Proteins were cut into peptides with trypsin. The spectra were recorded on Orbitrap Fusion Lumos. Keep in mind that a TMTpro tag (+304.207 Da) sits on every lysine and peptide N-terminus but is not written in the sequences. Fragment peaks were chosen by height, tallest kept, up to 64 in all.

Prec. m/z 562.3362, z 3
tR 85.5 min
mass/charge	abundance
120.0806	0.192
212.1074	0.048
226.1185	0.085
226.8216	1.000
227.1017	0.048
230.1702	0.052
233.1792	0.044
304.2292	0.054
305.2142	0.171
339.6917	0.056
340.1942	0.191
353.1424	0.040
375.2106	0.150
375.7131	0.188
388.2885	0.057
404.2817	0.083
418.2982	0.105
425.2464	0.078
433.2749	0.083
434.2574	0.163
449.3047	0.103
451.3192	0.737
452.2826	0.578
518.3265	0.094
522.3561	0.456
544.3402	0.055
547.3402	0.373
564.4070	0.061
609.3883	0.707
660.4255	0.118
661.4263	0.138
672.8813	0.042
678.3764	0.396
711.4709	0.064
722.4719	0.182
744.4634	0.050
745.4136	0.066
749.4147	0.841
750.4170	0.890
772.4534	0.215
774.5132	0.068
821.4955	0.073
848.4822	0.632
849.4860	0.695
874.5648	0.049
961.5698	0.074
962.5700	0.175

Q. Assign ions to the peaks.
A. y1 +K at 451.3192 | b1 +E at 434.2574 | b2 +I at 547.3402 | b3 +M at 678.3764 | b4 +A at 749.4147 | immonium F at 120.0806 | tag ion at 305.2142

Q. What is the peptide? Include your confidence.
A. EIMAPLFQK
Chance of being right: 0.95
Also possible: n/a
Probably mixed in: FPEAVLLSAK (3+), giving y2 at 522.3561 | y3 at 609.3883 | y4 at 722.4719 | b5 at 848.4822 | b6 at 961.5698